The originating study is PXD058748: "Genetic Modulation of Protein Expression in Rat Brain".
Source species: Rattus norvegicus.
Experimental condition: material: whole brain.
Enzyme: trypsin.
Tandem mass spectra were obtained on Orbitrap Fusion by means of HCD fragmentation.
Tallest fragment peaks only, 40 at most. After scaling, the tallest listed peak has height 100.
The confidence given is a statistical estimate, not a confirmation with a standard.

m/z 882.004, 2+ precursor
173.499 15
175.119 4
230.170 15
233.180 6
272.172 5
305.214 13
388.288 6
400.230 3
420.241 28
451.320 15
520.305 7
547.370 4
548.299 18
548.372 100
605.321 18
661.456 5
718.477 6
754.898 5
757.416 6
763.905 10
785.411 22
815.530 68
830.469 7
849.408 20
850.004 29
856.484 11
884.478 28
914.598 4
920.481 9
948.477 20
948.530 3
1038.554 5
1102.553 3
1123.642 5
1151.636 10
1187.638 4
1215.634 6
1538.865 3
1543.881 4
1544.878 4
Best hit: [+304.2071]-DQGPM[+15.9949]VPGLPK[+304.2071]
Assignment confidence: 99%
Chemical formula: C66[13C]14H133N15[15N]4O22S | Monoisotopic mass: 1761.9944 Da | Share of listed intensity explained: 79% | Cleavages seen: 9 of 10 | Source protein: Microtubule-associated protein 6 (Map6, Q63560) | Residues: 657-667 | Organism: Rattus norvegicus | Observed mass: 1761.993 Da | Order taken from the database: P4-M5
Interpreted peaks:
y1 +K[+304.2071] 451.320
y2 +P 548.372
y3 +L 661.456
y4 +G 718.477
y5 +P 815.530
y6 +V 914.598
b1 +[+304.2071]-D 420.241
b2 +Q 548.299
b3 +G 605.321
b5 +PM[+15.9949] 849.408
b6 +V 948.477
b8 +PG 1102.553
b9 +L 1215.634
b5-64 785.411
b6-64 884.478
b8-64 1038.554
b9-64 1151.636
a2 520.305
a6 920.481
a9 1187.638
parent-64(2+) 850.004
tag ion 305.214